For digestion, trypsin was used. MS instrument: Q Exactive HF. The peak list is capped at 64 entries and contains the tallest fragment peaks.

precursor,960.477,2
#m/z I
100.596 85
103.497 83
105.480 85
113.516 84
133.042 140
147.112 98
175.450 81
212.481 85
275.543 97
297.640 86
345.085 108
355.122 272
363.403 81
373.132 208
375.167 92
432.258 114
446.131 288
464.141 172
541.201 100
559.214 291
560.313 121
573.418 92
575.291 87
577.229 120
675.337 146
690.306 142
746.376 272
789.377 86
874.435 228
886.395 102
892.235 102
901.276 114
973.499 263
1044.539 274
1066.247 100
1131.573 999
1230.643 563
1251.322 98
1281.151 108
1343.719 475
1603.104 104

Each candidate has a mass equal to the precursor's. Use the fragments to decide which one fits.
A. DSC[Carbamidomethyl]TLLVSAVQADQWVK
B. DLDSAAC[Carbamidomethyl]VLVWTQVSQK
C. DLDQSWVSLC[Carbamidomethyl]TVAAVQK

Candidate A.

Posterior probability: 99%
Labelled peaks: C(cam) immonium = 133.042, y1 = 147.112, b3-H2O = 345.085, C[Carbamidomethyl]TL internal = 375.167, y3 = 432.258, b4-H2O = 446.131, b4 = 464.141, b5-H2O = 559.214, y4 = 560.313, b5 = 577.229, y5 = 675.337, b6 = 690.306, y6 = 746.376, b7 = 789.377, y7 = 874.435, y8 = 973.499, y9 = 1044.539, y10 = 1131.573, y11 = 1230.643, y12 = 1343.719